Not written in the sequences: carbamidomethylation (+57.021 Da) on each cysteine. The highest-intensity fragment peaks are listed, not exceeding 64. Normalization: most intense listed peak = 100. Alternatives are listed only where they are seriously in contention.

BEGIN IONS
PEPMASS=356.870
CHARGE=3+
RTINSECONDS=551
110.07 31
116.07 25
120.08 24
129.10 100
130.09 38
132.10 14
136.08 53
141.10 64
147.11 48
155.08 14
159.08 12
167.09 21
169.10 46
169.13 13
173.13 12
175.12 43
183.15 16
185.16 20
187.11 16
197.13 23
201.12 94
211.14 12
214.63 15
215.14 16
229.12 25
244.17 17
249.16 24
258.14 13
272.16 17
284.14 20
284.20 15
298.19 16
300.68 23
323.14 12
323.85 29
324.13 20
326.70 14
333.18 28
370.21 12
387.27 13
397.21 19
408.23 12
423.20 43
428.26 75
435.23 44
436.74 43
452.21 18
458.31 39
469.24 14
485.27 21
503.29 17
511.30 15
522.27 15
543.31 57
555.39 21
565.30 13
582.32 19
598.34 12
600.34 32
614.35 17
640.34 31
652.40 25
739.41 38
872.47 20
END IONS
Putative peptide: VPGYGHAVLR
Certainty: confident, 99%
Modifications: none
Elemental formula: C49H77N15O12
Theoretical neutral mass: 1067.5876 Da
Explained intensity: 22%
Cleavages seen: 8 of 9
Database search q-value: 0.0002
Protein match: Citrate synthase, mitochondrial (CIT1, P00890)
Species: Saccharomyces cerevisiae
Marked peaks: 110.07 imm H | 136.08 imm Y | 169.13 a2 | 175.12 y1 | 197.13 b2 | 284.20 internal AVL | 298.19 y5++ | 323.85 y9+++ | 326.70 y6++ | 387.27 y3 | 408.23 y7++ | 436.74 y8++ | 458.31 y4 | 485.27 y9++ | 872.47 y8

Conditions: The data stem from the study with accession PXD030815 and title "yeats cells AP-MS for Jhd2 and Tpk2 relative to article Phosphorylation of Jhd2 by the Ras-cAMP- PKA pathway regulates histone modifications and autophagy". Species: Saccharomyces cerevisiae. The sample: material: affinity-purified protein complexes from cell lysate; medium: YPD rich medium; time: grown to OD600 1.0; extract: anti-FLAG or IgG bead affinity purification, on-bead trypsin digest. The proteins were cleaved with trypsin. How were the spectra acquired? On Q Exactive HF, using HCD.